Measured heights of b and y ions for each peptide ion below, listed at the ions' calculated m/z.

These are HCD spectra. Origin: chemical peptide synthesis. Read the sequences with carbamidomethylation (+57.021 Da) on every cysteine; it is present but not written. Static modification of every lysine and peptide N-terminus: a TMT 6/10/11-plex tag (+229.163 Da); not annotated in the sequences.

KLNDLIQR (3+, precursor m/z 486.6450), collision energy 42
175.119/6.0 y1+
294.218/13.0 b1++
303.178/3.0 y2+
350.760/8.0 b2++
407.781/10.0 b3++
416.262/15.0 y3+
465.295/100.0 b4++
521.837/23.0 b5++
529.346/14.0 y4+
578.379/1.0 b6++
758.416/10.0 y6+
871.500/7.0 y7+
929.582/2.0 b4+

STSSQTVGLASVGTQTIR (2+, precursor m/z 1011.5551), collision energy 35
175.119/74.0 y1+
288.203/13.0 y2+
317.202/47.0 b1+
389.251/7.0 y3+
418.250/25.0 b2+
505.282/37.0 b3+
592.314/35.0 b4+
675.378/20.0 y6+
720.373/61.0 b5+
774.447/10.0 y7+
821.420/69.0 b6+
861.479/33.0 y8+
920.489/42.0 b7+
932.516/43.0 y9+
977.510/60.0 b8+
1045.600/13.0 y10+
1090.594/37.0 b9+
1102.621/100.0 y11+
1161.631/31.0 b10+
1201.690/42.0 y12+
1248.663/17.0 b11+
1302.738/51.0 y13+
1347.732/8.0 b12+
1430.796/25.0 y14+
1517.828/30.0 y15+
1604.860/30.0 y16+
1705.908/21.0 y17+

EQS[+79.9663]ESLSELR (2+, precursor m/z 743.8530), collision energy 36
175.119/100.0 y1+
288.203/82.0 y2+
359.213/44.0 b1+
417.246/4.0 y3+
487.271/20.0 b2+
504.278/8.0 y4+
617.362/7.0 y5+
833.436/9.0 y7+

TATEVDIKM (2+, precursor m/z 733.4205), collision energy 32
331.218/21.0 b1+
402.255/16.0 b2+
503.303/12.0 b3+
507.316/24.0 y2+
620.400/84.0 y3+
632.345/30.0 b4+
658.895/62.0 b8++
731.414/22.0 b5+
735.427/28.0 y4+
834.496/22.0 y5+
846.441/100.0 b6+
959.525/23.0 b7+
963.538/16.0 y6+
1064.586/24.0 y7+
1135.623/31.0 y8+

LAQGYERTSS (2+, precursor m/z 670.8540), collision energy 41
106.050/4.0 y1+
193.082/14.0 y2+
294.130/4.0 y3+
343.254/82.0 b1+
414.291/61.0 b2+
450.231/49.0 y4+
524.293/17.0 b7++
542.350/58.0 b3+
574.817/5.0 b8++
579.273/7.0 y5+
599.371/100.0 b4+
618.333/9.0 b9++
742.337/6.0 y6+
762.435/62.0 b5+
799.358/26.0 y7+
891.477/49.0 b6+
927.417/21.0 y8+
998.454/79.0 y9+

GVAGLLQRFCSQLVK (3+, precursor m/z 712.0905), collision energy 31
287.192/20.0 b1+
376.276/100.0 y1+
386.260/40.0 b2+
457.297/20.0 b3+
475.344/53.3 y2+
512.827/36.7 b8++
514.319/16.7 b4+
586.361/10.0 b9++
588.428/40.0 y3+
627.403/46.7 b5+
633.863/6.7 y8++
666.376/13.3 b10++
697.892/10.0 y9++
709.892/10.0 b11++
716.487/13.3 y4+
740.487/40.0 b6+
754.434/16.7 y10++
773.922/33.3 b12++
803.519/33.3 y5+
810.977/10.0 y11++
830.464/36.7 b13++
875.006/73.3 y13++
879.998/60.0 b14++
924.540/23.3 y14++
963.549/23.3 y6+
1110.618/36.7 y7+

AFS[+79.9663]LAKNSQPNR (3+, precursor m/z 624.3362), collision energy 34
175.119/62.0 y1+
289.162/2.0 y2+
301.207/32.0 b1+
386.215/39.0 y3+
448.276/15.0 b2+
514.273/10.0 y4+
536.807/41.0 y7++
572.325/44.0 y8++
578.830/20.0 b6++
601.305/12.0 y5+
628.867/100.0 y9++
635.852/10.0 b7++
679.368/3.0 b8++
712.366/2.0 y10++
715.348/12.0 y6+
743.397/13.0 b9++
848.945/11.0 b11++

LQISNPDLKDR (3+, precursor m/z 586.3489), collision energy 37
175.119/63.0 y1+
290.146/3.0 y2+
324.206/2.0 y3++
343.254/25.0 b1+
380.748/100.0 y4++
438.261/1.0 y5++
471.313/49.0 b2+
486.787/19.0 y6++
543.809/4.0 y7++
584.397/23.0 b3+
587.325/8.0 y8++
643.867/10.0 y9++
647.404/2.0 y3+
671.429/20.0 b4+
707.896/23.0 y10++
734.450/3.0 b9++
760.488/11.0 y4+
785.472/32.0 b5+
791.964/52.0 b10++
875.515/3.0 y5+
882.525/3.0 b6+
972.568/17.0 y6+
997.552/33.0 b7+
1086.610/5.0 y7+
1110.636/2.0 b8+
1173.642/15.0 y8+
1286.727/6.0 y9+

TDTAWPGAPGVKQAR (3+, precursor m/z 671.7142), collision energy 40
175.119/44.0 y1+
246.156/3.0 y2+
331.218/13.0 b1+
366.240/2.0 y4++
374.215/3.0 y3+
446.245/42.0 b2+
492.811/33.0 y7++
528.330/9.0 y8++
547.292/38.0 b3+
556.841/5.0 y9++
605.367/45.0 y10++
618.330/100.0 b4+
698.407/10.0 y11++
731.473/4.0 y4+
784.449/5.0 y13++
804.409/46.0 b5+
841.962/3.0 y14++
884.493/5.0 b13++
887.562/6.0 y6+
920.012/5.0 b14++
958.483/11.0 b7+
984.615/43.0 y7+
1029.520/7.0 b8+
1055.652/13.0 y8+
1112.674/17.0 y9+
1183.594/3.0 b10+
1209.727/72.0 y10+
1395.806/5.0 y11+

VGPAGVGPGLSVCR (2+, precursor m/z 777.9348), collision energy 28
175.119/24.0 y1+
329.239/100.0 b1+
335.150/7.0 y2+
386.260/45.0 b2+
434.218/3.0 y3+
483.313/2.0 b3+
521.250/9.0 y4+
554.350/17.0 b4+
585.308/3.0 y12++
611.371/19.0 b5+
613.819/9.0 y13++
634.334/3.0 y5+
710.440/41.0 b6+
767.461/26.0 b7+
788.408/16.0 y7+
845.430/34.0 y8+
921.536/6.0 b9+
944.498/6.0 y9+
1001.520/11.0 y10+
1034.620/9.0 b10+
1121.652/5.0 b11+
1169.609/17.0 y12+
1220.720/5.0 b12+
1226.631/48.0 y13+
1380.751/5.0 b13+

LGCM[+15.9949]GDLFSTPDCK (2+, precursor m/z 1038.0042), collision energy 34
343.254/27.0 b1+
376.276/18.0 y1+
400.276/11.0 b2+
536.306/100.0 y2+
560.306/13.0 b3+
651.333/3.0 y3+
707.342/2.0 b4+
748.386/73.0 y4+
849.434/15.0 y5+
879.390/16.0 b6+
936.466/23.0 y6+
992.474/6.0 b7+
1083.534/12.0 y7+
1139.543/4.0 b8+
1196.618/19.0 y8+
1226.575/3.0 b9+
1311.645/1.0 y9+
1327.622/2.0 b10+
1368.667/4.0 y10+
1539.702/3.0 b12+